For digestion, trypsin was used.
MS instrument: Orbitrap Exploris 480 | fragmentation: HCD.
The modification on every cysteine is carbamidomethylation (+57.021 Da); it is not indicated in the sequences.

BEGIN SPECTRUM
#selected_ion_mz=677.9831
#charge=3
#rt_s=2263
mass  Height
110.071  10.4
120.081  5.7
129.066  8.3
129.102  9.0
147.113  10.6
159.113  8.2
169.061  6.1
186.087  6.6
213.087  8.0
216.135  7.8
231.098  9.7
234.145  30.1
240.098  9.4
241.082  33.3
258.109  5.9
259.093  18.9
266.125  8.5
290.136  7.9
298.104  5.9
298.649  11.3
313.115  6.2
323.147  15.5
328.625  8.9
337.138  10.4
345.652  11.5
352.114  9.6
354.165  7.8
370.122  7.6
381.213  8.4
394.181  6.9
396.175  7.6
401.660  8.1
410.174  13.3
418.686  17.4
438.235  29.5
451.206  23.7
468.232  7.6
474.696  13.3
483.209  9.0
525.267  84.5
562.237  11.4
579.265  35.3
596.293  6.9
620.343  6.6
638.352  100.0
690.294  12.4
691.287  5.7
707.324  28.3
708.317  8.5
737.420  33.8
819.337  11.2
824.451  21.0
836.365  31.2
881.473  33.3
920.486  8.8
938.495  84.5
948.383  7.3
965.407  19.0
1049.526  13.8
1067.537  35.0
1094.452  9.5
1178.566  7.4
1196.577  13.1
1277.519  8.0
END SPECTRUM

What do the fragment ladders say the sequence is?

The precursor at m/z 677.9831 with charge 3+ has a neutral mass of 2030.927 Da.

y series (read from the C-terminus; start 19.018, water plus a proton):
y1 147.113: +128.095 = K
y2 234.145: +87.032 = S
y3 381.213: +147.068 = F
y4 438.235: +57.022 = G
y5 525.267: +87.032 = S
y6 638.352: +113.085 = L/I
y7 737.420: +99.068 = V
y8 824.451: +87.031 = S
y9 881.473: +57.022 = G
y10 938.495: +57.022 = G
y11 1067.537: +129.042 = E
y12 1196.577: +129.040 = E
The whole peptide (MH+) lies 835.36 above the last y ion, matching an unassigned stretch

Reading from the N-terminal end, the b series starts at a proton (1.007):
b2 186.087: +185.080 = maybe A + N, or G + Q; order not shown
b3 323.147: +137.060 = H
b4 451.206: +128.059 = Q
b5 579.265: +128.059 = Q
b6 707.324: +128.059 = Q
b7 836.365: +129.041 = E
b8 965.407: +129.042 = E
b9 1094.452: +129.045 = E

Partial sequence: (185.080 Da)HQQQEEEGGSVLSGFSK. L = Leu or Ile.

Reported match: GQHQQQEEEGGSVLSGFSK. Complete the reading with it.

The gap of 185.080 is GQ, calculated 185.080.
Peptide mass: 2030.929 Da (calculated).

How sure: 99%
Annotated peaks: 147.11 y(1), 234.15 y(2), 381.21 y(3), 438.24 y(4), 525.27 y(5), 638.35 y(6), 737.42 y(7), 824.45 y(8), 881.47 y(9), 938.50 y(10), 1067.54 y(11), 1196.58 y(12), 186.09 b(2), 323.15 b(3), 451.21 b(4), 579.27 b(5), 290.14 b(5)++, 707.32 b(6), 354.17 b(6)++, 836.37 b(7), 418.69 b(7)++, 965.41 b(8), 483.21 b(8)++, 1094.45 b(9), 129.10 y(1)-H2O, 216.14 y(2)-H2O, 620.34 y(6)-H2O, 920.49 y(10)-H2O, 1049.53 y(11)-H2O, 1178.57 y(12)-H2O, 169.06 b(2)-NH3, 562.24 b(5)-NH3, 690.29 b(6)-NH3, 345.65 b(6)-NH3++, 819.34 b(7)-NH3, 410.17 b(7)-NH3++, 948.38 b(8)-NH3, 474.70 b(8)-NH3++, 1277.52 b(12)-H2O, 231.10 int EE-CO, 240.10 int QE-H2O, 241.08 int EE-H2O, 258.11 int QE, 259.09 int EE, 266.13 int QH, 394.18 int QHQ, 110.07 immonium H, 120.08 immonium F